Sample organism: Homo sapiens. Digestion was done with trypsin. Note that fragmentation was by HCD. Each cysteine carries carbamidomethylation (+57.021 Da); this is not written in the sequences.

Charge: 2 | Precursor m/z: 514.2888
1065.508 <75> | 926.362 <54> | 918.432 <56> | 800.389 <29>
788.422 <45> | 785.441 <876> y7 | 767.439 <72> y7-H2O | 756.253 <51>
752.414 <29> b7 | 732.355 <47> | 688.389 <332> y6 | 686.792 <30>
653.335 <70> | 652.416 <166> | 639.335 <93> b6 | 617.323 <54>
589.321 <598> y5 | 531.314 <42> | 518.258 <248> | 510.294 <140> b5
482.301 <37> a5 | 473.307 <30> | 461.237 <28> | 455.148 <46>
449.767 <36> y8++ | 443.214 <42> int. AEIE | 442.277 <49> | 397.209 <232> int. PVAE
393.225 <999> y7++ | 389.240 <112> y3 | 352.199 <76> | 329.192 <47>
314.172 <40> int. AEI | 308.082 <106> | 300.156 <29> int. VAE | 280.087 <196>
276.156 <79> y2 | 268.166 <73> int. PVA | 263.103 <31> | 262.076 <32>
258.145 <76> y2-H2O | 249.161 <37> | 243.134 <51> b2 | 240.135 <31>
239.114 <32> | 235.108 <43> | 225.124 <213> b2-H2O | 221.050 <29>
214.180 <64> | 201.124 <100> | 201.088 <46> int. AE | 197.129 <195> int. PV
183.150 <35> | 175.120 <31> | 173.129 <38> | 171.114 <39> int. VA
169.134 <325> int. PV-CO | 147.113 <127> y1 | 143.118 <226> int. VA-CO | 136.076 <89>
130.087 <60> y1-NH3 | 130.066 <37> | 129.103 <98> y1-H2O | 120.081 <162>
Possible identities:
#1 (+42.01)-SLPVAEIEK: secure, 99%
Modifications: acetylation on the N-terminus
Molecular formula: C46H78N10O16
Mass error: +3.2 ppm
Share of listed intensity explained: 69%
Source protein: ADP-ribosylation factor-like protein 4C (ARL4C, P56559)
Species: Homo sapiens
Neutral mass: 1026.563 Da
Order not shown by the fragments: none